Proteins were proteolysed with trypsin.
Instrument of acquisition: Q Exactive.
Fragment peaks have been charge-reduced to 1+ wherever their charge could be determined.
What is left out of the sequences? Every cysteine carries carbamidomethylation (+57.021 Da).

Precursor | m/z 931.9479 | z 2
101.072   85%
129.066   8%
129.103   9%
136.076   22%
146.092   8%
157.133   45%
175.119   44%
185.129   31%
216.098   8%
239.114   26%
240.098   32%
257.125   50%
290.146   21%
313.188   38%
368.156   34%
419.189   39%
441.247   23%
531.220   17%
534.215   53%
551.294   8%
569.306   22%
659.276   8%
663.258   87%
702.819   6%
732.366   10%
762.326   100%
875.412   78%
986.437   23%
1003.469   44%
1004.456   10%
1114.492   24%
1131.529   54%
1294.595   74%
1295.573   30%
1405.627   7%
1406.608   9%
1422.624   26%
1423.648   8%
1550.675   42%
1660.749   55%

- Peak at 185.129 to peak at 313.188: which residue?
  The peaks are 128.059 apart, matching glutamine (Q) with residue mass 128.059.

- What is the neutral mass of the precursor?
  That works out to 1861.881 Da: (m/z − 1.00728) × 2.

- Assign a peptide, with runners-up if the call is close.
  {"ALQQQYQQLVEDEDR": "secure, 99%"}

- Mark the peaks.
  101.072 imm Q, 136.076 imm Y, 157.133 a2, 175.119 y1, 185.129 b2, 257.125 internal-QQ, 290.146 y2, 313.188 b3, 419.189 y3, 441.247 b4, 534.215 y4, 551.294 b5-H2O, 569.306 b5, 663.258 y5, 702.819 y11-H2O++, 732.366 b6, 762.326 y6, 875.412 y7, 986.437 y8-NH3, 1003.469 y8, 1114.492 y9-NH3, 1131.529 y9, 1294.595 y10, 1405.627 y11-NH3, 1660.749 y13-H2O

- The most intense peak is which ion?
  The ion y6 accounts for m/z 762.326: the last 6 residues (VEDEDR), charge 1+.

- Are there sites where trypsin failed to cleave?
  Count: 0.